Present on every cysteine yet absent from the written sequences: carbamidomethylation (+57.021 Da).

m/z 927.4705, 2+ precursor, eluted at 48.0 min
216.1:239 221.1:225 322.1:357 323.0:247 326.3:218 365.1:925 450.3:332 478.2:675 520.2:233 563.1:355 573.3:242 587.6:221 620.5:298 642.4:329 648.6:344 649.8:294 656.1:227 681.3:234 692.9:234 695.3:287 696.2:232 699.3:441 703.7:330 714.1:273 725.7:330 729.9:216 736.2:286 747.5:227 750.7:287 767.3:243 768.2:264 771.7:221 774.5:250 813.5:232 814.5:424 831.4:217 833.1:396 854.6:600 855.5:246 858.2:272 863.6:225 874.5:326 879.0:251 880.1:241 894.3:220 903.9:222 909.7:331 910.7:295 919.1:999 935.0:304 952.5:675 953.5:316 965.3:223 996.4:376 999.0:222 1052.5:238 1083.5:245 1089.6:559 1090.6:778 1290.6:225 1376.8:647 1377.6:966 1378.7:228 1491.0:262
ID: AGVHISTVHGEFAPEFR (strong, 90%)
Theoretical neutral mass: 1852.9220 Da
Error: +2.4 ppm
Precursor neutral mass: 1852.926 Da
Peak identities:
ion	m/z
b4	365.1
y8	952.5
b5	478.2
y12	1376.8
y9	1089.6
y2	322.1
a5	450.3
y8 iso1	953.5
b8-H2O	747.5
y15++	863.6

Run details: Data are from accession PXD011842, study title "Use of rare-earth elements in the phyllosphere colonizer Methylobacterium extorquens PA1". Origin (species): Methylorubrum extorquens PA1. Sample details: strain: PA1; material: bacterial cells. The proteins had been digested by trypsin. Recorded with HCD fragmentation (instrument: Orbitrap Fusion). Fragment masses are of low resolution, good to about 0.5 m/z.